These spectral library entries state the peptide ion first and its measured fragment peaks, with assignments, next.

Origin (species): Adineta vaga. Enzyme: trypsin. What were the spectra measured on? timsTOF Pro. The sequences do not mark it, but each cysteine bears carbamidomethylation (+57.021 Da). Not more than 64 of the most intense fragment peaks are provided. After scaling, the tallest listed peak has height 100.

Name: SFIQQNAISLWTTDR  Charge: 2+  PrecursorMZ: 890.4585
[235.11,11.5] <b2>, [288.20,11.6], [348.19,12.0] <b3>, [370.21,11.2] <int(IQQ)>, [399.19,8.9]
[401.29,25.1], [417.20,13.8], [472.33,23.5], [476.25,9.3] <b4>, [492.25,32.8] <y4>
[500.24,10.7], [518.25,24.2], [538.26,8.4], [543.36,37.6], [551.24,13.2]
[569.26,16.3], [587.27,24.5], [604.31,19.5] <b5>, [605.28,18.6], [631.33,10.1]
[672.36,10.6], [678.32,41.8] <y5>, [682.34,19.0], [695.38,8.5], [700.35,35.8]
[706.43,45.4], [718.36,31.7] <b6>, [772.36,17.0] <b7-NH3>, [789.39,20.6] <b7>, [791.40,28.4] <y6>
[801.40,22.0], [819.41,12.2], [834.48,59.2], [878.44,96.9] <y7>, [902.47,13.9] <b8>
[947.47,9.8], [962.54,56.1], [991.52,29.2] <y8>, [1062.56,13.6] <y9>, [1063.59,100.0]
[1075.52,9.9], [1084.57,30.9], [1176.60,36.6] <y10>, [1176.67,28.4], [1263.71,40.2]
[1304.66,37.5] <y11>, [1364.76,22.8], [1414.70,36.8] <y12-H2O>, [1432.72,32.2] <y12>, [1479.78,17.2]
[1479.79,8.7], [1529.78,8.5], [1545.80,24.4] <y13>, [1574.86,9.4], [1592.87,15.2]
[1745.93,9.3], [1760.81,19.5], [1761.93,59.9], [1777.88,18.8], [1777.94,16.0]
[1778.84,24.4], [1780.95,60.4], [4450.85,26.2], [5000.00,28.6]
Probability: 99%

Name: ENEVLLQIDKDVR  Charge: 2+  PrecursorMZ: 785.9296
[211.06,1.2], [274.19,10.7] <y2>, [326.24,1.1] <int(VLL)>, [338.10,3.7], [343.16,2.4] <int(NEV)>
[355.13,9.3] <b3-H2O>, [373.14,13.0] <b3>, [375.14,1.6], [409.17,3.3], [427.18,1.8]
[428.21,1.5], [438.16,1.2], [439.23,1.2], [454.20,5.9] <b4-H2O>, [456.24,1.8]
[472.20,7.3] <b4>, [486.22,1.9], [493.79,1.7] <y8(2+)>, [517.31,5.5] <y4>, [523.29,1.6]
[539.29,1.0], [550.34,1.7], [567.27,2.1] <b5-H2O>, [568.26,1.9] <b5-NH3>, [568.29,1.0]
[585.27,1.5], [585.28,2.3] <b5>, [585.30,3.0], [599.85,1.9] <y10(2+)>, [600.37,1.6]
[632.34,8.0] <y5>, [655.37,1.2] <y11-H2O(2+)>, [664.38,3.4] <y11(2+)>, [698.37,3.6] <b6>, [713.39,1.0]
[720.36,1.4], [721.41,2.4] <y12(2+)>, [745.42,14.2] <y6>, [814.44,1.1], [855.46,3.8] <y7-H2O>
[873.48,25.0] <y7>, [969.53,1.2] <y8-NH3>, [986.56,21.6] <y8>, [988.59,1.6], [1014.50,2.4]
[1054.54,1.4] <b9>, [1054.57,1.5], [1082.62,1.7] <y9-NH3>, [1099.65,15.1] <y9>, [1101.62,1.0]
[1198.72,4.6] <y10>, [1200.58,1.0], [1279.65,3.1] <b11-H2O>, [1297.67,3.0] <b11>, [1452.78,3.0]
[1459.71,1.7], [1535.83,1.8], [1552.83,15.7], [1570.85,100.0] <precursor>, [4723.32,1.3]
[5000.00,4.9]
Probability: 99%

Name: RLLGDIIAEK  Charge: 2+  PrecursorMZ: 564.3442
[258.14,3.4] <y2-H2O>, [276.16,3.4] <y2>, [347.19,5.8] <y3>, [427.27,1.2], [460.28,2.4] <y4>
[484.34,1.3], [538.30,3.9] <b5-NH3>, [555.33,32.1] <b5>, [573.36,1.2] <y5>, [640.41,2.1] <a6>
[652.39,1.0], [667.43,1.3], [668.41,36.0] <b6>, [669.39,1.2], [736.47,2.7]
[753.50,11.4] <a7>, [764.47,1.8] <b7-NH3>, [780.51,1.2], [781.49,23.3] <b7>, [807.52,1.2]
[824.50,1.0], [824.54,14.0] <a8>, [852.53,19.7] <b8>, [858.49,1.1] <y8>, [900.54,1.2]
[953.57,6.7] <y9-H2O>, [956.59,1.2], [981.57,11.8] <b9>, [998.58,1.9], [998.61,1.4]
[1126.60,2.8], [1127.68,100.0] <precursor>, [2820.33,1.2], [2823.99,1.0]
Probability: 99%